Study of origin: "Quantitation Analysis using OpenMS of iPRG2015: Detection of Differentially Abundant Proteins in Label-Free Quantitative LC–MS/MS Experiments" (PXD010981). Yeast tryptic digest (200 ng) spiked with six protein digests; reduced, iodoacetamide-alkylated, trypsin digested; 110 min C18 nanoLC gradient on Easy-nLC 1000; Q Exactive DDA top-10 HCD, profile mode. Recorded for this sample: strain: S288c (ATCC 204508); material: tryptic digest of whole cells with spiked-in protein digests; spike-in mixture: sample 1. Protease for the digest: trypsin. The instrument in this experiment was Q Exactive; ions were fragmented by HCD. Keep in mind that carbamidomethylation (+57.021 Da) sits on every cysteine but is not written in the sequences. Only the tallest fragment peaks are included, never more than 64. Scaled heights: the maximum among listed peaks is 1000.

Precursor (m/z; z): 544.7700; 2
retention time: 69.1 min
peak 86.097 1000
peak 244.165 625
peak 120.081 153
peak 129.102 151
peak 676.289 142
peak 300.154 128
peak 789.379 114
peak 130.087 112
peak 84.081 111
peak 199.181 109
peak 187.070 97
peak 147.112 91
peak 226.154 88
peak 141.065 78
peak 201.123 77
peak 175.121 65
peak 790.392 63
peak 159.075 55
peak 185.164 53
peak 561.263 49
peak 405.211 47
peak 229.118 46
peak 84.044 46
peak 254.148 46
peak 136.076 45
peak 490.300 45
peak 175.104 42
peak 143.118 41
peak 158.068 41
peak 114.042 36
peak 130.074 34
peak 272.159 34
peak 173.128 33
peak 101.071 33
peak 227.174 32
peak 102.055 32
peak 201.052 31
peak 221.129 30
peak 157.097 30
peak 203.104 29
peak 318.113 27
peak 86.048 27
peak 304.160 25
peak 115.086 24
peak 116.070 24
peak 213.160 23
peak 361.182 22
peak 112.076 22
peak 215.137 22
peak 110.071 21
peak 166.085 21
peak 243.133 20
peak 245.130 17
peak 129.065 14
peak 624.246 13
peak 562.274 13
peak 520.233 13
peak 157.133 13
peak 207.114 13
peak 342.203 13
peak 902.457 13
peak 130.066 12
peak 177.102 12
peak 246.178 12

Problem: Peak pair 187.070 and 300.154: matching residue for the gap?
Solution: A gap of 113.084 fits leucine or isoleucine (L/I), residue mass 113.084.

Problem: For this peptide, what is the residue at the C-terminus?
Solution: K, that is, lysine.

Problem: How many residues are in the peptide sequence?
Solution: It has 10 residues.

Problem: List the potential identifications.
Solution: ADILDAMDPK [90%]

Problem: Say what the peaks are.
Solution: imm K-NH3 at 84.081, imm L/I at 86.097, y1-H2O at 129.102, y1-NH3 at 130.087, y1 at 147.112, a2 at 159.075, b2 at 187.070, int. IL-CO at 199.181, int. DI-CO at 201.123, y2-H2O at 226.154, int. IL at 227.174, int. DI at 229.118, y2 at 244.165, a3 at 272.159, b3 at 300.154, int. DAM at 318.113, int. DIL at 342.203, y5 at 561.263, y6 at 676.289, y7 at 789.379, y8 at 902.457

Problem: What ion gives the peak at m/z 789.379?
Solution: m/z 789.379 is due to y7, that is, the last 7 residues (LDAMDPK), charge 1+.

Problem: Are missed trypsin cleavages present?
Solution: Missed sites: 0.

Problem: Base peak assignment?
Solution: The ion imm L/I gives the peak at m/z 86.097; it corresponds to the immonium ion of leucine or isoleucine.